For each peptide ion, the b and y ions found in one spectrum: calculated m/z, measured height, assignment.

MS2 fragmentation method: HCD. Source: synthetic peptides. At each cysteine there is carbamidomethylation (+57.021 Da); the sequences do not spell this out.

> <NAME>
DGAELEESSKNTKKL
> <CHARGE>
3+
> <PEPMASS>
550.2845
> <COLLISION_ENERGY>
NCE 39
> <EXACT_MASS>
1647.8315
Peak         m/z          Int.         Annotation
1            132.10       29           y1
2            173.06       1000         b2
3            244.09       294          b3
4            260.20       446          y2
5            366.24       9            y6++
6            373.14       68           b4
7            388.29       64           y3
8            409.76       18           y7++
9            453.27       97           y8++
10           489.34       37           y4
11           517.80       100          y9++
12           582.32       210          y10++
13           603.38       85           y5
14           638.86       218          y11++
15           703.38       78           y12++
16           731.48       39           y6
17           738.90       29           y13++
18           767.41       17           y14++
19           818.51       62           y7
20           905.54       125          y8
21           1034.58      94           y9
22           1163.63      70           y10
$$$$

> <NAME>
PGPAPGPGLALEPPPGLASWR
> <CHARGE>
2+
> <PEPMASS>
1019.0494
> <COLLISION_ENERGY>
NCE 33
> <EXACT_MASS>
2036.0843
Peak         m/z          Int.         Annotation
1            155.08       149          b2
2            175.12       63           y1
3            252.13       198          b3
4            323.17       327          b4
5            361.20       15           y2
6            420.22       78           b5
7            448.23       26           y3
8            477.25       85           b6
9            519.27       31           y4
10           574.30       15           b7
11           689.37       15           y6
12           744.40       50           b9
13           780.93       16           y15++
14           786.43       62           y7
15           809.44       44           y16++
16           815.44       52           b10
17           857.97       286          y17++
18           883.48       216          y8
19           893.49       25           y18++
20           928.53       38           b11
21           942.01       31           y19++
22           970.52       69           y20++
23           980.53       1000         y9
24           1057.57      154          b12
25           1109.57      135          y10
26           1154.62      44           b13
27           1222.66      126          y11
28           1293.69      167          y12
29           1406.78      28           y13
30           1463.80      34           y14
31           1560.85      66           y15
32           1617.87      79           y16
33           1714.93      163          y17
$$$$

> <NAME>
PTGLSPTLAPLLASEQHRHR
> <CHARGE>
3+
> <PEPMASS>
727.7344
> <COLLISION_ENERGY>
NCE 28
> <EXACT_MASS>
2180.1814
Peak         m/z          Int.         Annotation
1            175.12       51           y1
2            199.11       138          b2
3            256.13       151          b3
4            312.18       16           y2
5            367.20       6            y5++
6            369.21       141          b4
7            456.25       169          b5
8            553.30       12           b6
9            605.34       15           y4
10           672.37       68           y11++
11           707.89       60           y12++
12           733.40       9            y5
13           764.43       50           y13++
14           814.95       54           y14++
15           863.48       1000         y15++
16           906.99       637          y16++
17           963.54       73           y17++
18           992.05       341          y18++
19           1004.04      11           b19++
20           1042.57      172          y19++
$$$$

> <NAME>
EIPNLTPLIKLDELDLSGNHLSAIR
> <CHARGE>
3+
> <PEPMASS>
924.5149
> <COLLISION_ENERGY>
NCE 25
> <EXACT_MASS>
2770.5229
Peak         m/z          Int.         Annotation
1            175.12       99           y1
2            243.13       263          b2
3            446.27       62           y4
4            454.23       69           b4
5            534.30       113          y10++
6            567.31       101          b5
7            668.36       196          b6
8            696.42       57           y6
9            867.48       157          y8
10           890.98       130          y16++
11           954.51       193          y9
12           1052.59      1000         y19++
13           1103.12      535          y20++
14           1159.66      165          y21++
15           1216.68      121          y22++
16           1265.21      684          y23++
$$$$

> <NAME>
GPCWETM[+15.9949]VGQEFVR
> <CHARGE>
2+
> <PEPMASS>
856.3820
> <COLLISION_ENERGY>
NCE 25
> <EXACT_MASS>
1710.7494
Peak         m/z          Int.         Annotation
1            155.08       76           b2
2            175.12       209          y1
3            274.19       115          y2
4            315.11       784          b3
5            421.26       272          y3
6            501.19       179          b4
7            550.30       228          y4
8            630.23       316          b5
9            678.36       172          y5
10           731.28       62           b6
11           735.38       1000         y6
12           779.34       231          y12++
13           827.87       236          y13++
14           834.45       567          y7
15           878.32       128          b7
16           977.39       235          b8
17           981.48       315          y8
18           1034.41      72           b9
19           1082.53      856          y9
20           1162.47      92           b10
21           1211.57      672          y10
22           1291.51      56           b11
23           1397.65      597          y11
24           1438.58      44           b12
25           1537.65      63           b13
26           1557.68      189          y12
$$$$